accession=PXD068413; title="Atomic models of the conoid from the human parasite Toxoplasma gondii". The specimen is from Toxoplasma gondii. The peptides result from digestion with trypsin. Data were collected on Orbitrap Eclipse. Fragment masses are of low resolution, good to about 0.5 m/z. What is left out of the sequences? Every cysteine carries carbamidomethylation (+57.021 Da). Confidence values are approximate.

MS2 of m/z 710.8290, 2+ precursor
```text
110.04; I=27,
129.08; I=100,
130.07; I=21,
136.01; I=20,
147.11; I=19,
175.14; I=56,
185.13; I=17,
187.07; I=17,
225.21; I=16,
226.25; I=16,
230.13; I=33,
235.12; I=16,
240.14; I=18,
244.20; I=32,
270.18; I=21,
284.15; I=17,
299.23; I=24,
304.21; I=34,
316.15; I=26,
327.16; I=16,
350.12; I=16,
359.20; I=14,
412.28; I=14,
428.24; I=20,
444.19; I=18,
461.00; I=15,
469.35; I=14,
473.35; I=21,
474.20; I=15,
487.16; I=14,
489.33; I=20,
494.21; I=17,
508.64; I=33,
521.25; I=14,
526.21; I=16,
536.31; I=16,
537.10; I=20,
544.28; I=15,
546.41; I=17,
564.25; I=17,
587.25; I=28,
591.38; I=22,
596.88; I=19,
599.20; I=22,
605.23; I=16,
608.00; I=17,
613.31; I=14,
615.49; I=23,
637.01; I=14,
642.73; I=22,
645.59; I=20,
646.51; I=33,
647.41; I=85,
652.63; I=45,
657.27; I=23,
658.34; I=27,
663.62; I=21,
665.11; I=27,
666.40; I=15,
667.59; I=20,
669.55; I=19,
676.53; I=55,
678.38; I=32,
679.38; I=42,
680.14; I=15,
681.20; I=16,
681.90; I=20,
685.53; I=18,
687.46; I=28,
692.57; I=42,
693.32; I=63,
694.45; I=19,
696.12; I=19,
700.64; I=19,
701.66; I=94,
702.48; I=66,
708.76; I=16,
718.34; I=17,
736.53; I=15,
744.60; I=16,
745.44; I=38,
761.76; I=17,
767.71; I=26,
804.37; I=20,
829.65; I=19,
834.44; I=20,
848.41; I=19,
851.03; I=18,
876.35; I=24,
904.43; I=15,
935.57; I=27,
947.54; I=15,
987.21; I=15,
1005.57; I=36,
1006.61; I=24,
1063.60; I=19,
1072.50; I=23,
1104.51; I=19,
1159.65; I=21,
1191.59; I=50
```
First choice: TKEDLNEFCHK
Reliability: 0.90
Modifications: only the fixed ones
Formula: C60H93N17O21S
Calculated mass: 1419.6453 Da
Error: -1.3 ppm
Explained intensity: 18%
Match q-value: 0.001
Protein match: Micronemal protein 15 (MIC15, Q1PA41)
Location: 2379-2389
Residues the ladder does not order: T1-K2, N6-E7
Assignments: 110.04: H immonium, 129.08: y1-H2O, 147.11: y1, 230.13: b2, 284.15: y2, 359.20: b3, 444.19: y3, 587.25: b5, 591.38: y4, 701.66: precursor-H2O++, 834.44: y6, 947.54: y7, 1191.59: y9